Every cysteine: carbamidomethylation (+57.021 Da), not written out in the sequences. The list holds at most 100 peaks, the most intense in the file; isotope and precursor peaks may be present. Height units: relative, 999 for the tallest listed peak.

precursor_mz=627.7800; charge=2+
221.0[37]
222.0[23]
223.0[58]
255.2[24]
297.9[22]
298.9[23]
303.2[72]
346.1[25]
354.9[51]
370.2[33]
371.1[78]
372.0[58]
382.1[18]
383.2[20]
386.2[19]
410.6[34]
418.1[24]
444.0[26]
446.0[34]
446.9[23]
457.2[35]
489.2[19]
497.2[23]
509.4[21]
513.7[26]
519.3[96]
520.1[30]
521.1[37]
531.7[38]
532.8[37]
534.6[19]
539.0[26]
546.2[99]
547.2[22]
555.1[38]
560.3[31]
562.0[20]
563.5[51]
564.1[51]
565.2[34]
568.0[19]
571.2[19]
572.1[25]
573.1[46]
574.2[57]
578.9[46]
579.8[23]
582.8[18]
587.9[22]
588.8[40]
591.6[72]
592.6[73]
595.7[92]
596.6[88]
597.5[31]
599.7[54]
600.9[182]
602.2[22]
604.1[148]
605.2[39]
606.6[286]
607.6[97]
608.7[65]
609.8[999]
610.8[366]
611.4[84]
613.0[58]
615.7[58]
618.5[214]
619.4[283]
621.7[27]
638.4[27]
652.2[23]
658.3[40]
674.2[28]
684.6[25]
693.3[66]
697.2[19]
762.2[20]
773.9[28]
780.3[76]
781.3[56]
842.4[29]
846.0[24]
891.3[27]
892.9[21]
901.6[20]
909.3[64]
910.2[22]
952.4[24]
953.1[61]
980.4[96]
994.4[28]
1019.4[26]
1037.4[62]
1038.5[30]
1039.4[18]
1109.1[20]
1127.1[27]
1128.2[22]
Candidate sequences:
1. GCGAESFGADRK - 0.99
PTMs: only the fixed ones; Theoretical neutral mass: 1253.5459 Da; Mass error: -0.3 ppm; Cleavages seen: 9 of 11; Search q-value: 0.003
Peaks accounted for:
| m/z | ion |
|---|---|
| 303.2 | y2 |
| 346.1 | b4 |
| 418.1 | y3 |
| 489.2 | y4 |
| 519.3 | y10++ |
| 546.2 | y5 |
| 547.2 | y5 isotope |
| 618.5 | prec-H2O++ |
| 619.4 | prec-NH3++ |
| 693.3 | y6 |
| 780.3 | y7 |
| 909.3 | y8 |
| 910.2 | y8 isotope |
| 952.4 | b10 |
| 980.4 | y9 |
| 1019.4 | y10-H2O |
| 1037.4 | y10 |
| 1038.5 | y10 isotope |

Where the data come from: Proteins were subjected to digestion with trypsin. Fragmentation by CID. Fragment masses are of low resolution, good to about 0.5 m/z.